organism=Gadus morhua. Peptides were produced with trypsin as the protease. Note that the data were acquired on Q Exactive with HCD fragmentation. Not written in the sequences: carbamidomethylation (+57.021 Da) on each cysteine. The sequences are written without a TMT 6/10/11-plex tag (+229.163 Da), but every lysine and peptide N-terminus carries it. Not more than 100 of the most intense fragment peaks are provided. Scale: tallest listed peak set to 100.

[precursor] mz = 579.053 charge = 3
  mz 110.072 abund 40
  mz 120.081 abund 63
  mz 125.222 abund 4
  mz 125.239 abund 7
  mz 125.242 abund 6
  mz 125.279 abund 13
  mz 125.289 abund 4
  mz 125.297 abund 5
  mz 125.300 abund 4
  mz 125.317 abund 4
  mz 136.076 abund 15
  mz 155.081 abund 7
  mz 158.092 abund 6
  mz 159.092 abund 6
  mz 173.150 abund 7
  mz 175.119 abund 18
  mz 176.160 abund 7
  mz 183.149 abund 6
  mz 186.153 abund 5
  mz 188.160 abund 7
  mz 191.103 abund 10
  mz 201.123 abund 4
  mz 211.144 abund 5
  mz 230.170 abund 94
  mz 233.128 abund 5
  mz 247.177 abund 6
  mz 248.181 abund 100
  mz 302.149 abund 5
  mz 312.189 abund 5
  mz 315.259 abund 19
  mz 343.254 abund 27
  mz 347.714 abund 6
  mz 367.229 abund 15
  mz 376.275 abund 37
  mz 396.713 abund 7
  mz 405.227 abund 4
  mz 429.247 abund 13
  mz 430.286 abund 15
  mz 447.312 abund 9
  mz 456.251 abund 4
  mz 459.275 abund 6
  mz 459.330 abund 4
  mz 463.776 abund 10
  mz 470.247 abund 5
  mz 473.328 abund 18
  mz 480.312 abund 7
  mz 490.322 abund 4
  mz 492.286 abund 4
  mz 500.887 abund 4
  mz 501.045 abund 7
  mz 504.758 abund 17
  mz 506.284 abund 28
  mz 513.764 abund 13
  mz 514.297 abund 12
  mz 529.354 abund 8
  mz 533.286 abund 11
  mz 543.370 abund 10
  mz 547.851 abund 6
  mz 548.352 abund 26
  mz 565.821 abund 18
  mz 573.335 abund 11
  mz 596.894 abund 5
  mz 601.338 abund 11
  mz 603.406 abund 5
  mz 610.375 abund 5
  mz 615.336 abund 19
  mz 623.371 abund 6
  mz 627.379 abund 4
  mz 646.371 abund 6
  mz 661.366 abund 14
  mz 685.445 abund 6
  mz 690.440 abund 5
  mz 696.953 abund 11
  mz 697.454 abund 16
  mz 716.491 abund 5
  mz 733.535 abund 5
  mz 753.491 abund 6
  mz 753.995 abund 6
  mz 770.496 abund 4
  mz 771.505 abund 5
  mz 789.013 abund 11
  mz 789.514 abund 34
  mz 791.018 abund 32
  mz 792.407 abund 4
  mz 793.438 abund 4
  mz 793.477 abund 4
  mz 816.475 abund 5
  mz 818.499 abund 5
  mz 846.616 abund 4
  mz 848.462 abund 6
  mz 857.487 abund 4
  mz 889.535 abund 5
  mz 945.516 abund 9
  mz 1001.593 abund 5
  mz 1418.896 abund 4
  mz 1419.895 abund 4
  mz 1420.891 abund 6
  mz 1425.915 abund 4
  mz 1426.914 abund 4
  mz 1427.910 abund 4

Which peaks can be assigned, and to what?
- whole tag, 230.170
- imm F, 120.081
- y1, 376.275
- b1, 343.254
- a1, 315.259
- y8^2 13C, 697.454
- b2, 430.286
- y8^2, 696.953
- b3, 543.370
- b5, 818.499
- b6, 889.535
- y6^2, 596.894
- b4, 690.440
- y2, 733.535
- y3, 846.616
- y4^2, 459.330

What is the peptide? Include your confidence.
ISLFQALKK (almost certain)

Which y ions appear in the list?
y1, y2, y3, y4, y6 and y8.

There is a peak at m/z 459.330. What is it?
m/z 459.330 is assigned as y4^2, that is, the last 4 residues (ALKK), charge 2+.

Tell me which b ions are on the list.
b1, b2, b3, b4, b5 and b6.

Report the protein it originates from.
Epiplakin (A0A8C5CCK4), residues 1002 to 1010.